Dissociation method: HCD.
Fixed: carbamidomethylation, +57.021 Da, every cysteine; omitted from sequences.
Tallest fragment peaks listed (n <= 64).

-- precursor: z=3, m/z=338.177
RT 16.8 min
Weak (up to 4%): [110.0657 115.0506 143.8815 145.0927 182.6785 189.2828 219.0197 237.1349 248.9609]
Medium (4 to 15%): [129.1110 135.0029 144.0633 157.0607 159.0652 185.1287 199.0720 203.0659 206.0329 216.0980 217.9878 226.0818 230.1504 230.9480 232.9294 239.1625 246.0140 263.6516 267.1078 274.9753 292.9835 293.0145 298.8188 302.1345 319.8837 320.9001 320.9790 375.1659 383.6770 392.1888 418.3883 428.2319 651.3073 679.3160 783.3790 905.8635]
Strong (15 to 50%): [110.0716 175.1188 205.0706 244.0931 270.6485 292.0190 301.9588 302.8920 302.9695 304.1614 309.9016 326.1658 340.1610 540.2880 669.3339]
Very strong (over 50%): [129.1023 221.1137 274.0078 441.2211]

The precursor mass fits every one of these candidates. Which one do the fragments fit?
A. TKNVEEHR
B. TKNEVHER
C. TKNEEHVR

B

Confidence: 0.98
Identified fragments:
y1	175.1188
y2	304.1614
y3	441.2211
y3++	221.1137
y4	540.2880
y4++	270.6485
y5	669.3339
y6	783.3790
y6++	392.1888
b2	230.1504
y5-H2O++	326.1658
y6-NH3++	383.6770
NE-CO internal	216.0980
NE-H2O internal	226.0818
VH internal	237.1349
NE internal	244.0931
HE internal	267.1078
imm(H)	110.0716